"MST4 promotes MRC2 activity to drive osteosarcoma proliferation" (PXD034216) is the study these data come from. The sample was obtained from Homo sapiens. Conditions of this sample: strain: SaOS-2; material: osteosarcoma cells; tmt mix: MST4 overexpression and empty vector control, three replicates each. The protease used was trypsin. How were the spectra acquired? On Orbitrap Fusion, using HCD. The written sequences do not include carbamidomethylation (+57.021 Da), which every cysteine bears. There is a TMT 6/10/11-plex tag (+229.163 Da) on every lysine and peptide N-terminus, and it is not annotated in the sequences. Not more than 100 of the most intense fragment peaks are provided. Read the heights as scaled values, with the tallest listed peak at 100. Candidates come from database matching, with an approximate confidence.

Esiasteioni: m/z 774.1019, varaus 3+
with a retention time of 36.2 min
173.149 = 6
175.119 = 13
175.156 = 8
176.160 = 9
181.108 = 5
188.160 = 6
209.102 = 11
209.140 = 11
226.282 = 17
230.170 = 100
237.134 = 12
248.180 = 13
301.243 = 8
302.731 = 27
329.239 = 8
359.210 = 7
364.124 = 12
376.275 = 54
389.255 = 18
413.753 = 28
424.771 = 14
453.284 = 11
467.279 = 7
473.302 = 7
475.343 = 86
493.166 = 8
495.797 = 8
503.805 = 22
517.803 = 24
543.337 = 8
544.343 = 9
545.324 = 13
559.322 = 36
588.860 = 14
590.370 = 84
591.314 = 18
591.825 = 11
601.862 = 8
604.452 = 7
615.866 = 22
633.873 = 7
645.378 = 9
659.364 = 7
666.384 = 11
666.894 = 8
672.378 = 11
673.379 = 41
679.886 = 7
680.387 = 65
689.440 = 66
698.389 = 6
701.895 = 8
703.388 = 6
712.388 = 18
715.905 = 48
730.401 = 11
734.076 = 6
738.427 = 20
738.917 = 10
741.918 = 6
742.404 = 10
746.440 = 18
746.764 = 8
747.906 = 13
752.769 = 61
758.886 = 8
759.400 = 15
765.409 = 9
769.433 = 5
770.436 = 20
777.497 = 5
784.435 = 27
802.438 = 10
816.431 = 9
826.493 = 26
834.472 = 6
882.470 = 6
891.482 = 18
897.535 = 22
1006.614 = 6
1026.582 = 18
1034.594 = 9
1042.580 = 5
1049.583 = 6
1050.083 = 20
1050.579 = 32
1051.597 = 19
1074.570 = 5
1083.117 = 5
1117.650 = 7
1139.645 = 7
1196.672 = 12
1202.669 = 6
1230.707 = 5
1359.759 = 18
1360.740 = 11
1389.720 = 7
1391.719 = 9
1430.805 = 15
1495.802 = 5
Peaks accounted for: tag ion at 230.170 | y1 at 376.275 | y5^2 at 413.753 | b3^2 at 467.279 | y2 at 475.343 | b4^2 at 517.803 | y3 at 590.370 | b5^2 at 591.314 | y4 at 689.440 | b7-H2O^2 at 703.388 | b7^2 at 712.388 | b8^2 at 747.906 | prec-CH4SO^3 at 752.769 | a2 at 777.497 | b9^2 at 816.431 | y5 at 826.493 | y6 at 897.535 | a4 at 1006.614 | y7 at 1026.582 | b4 at 1034.594 | y8 at 1139.645 | b7-CH4SO at 1359.759 | b8-CH4SO at 1430.805
Plausible peptides:
#1 KW(+31.99)QTM(+15.99)IEAHVDVK: 0.85
#2 anything else: 0.15
Precursor error: -1.1 ppm
Explained intensity: 41%
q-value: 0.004
Source protein: Small ribosomal subunit protein eS1 (RPS3A, P61247)
Species: Homo sapiens
Measured neutral mass: 2319.284 Da